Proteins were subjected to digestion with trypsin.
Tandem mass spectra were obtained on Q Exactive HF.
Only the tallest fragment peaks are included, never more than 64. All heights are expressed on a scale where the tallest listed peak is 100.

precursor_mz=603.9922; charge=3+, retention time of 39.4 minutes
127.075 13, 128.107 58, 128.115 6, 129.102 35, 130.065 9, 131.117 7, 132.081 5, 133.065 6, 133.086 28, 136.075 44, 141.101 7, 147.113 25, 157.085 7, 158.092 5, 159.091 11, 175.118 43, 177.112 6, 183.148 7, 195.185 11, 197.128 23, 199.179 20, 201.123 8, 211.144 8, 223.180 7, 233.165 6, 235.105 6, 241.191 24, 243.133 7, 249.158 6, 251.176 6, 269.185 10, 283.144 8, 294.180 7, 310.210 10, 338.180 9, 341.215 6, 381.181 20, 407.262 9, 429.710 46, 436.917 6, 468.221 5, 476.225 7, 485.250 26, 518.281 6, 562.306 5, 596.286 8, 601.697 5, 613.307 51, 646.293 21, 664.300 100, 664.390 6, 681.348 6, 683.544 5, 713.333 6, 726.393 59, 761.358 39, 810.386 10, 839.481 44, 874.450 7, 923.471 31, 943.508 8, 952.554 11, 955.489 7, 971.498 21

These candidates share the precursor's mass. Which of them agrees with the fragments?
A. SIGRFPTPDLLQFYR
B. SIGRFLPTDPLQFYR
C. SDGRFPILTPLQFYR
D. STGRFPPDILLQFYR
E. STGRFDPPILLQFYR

E: STGRFDPPILLQFYR.

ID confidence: confident, 99%
Peak labels: 664.300: b6; 726.393: y5; 613.307: y4; 429.710: b8²⁺; 839.481: y6; 136.075: imm. Y; 175.118: y1; 761.358: b7; 485.250: y3; 646.293: b6-H2O; 971.498: b9; 381.181: b7²⁺; 952.554: y7; 338.180: y2; 596.286: y4-NH3; 211.144: int PI; 183.148: int PI-CO; 243.133: y3²⁺; 476.225: int GRFD; 468.221: y3-NH3; 158.092: y1-NH3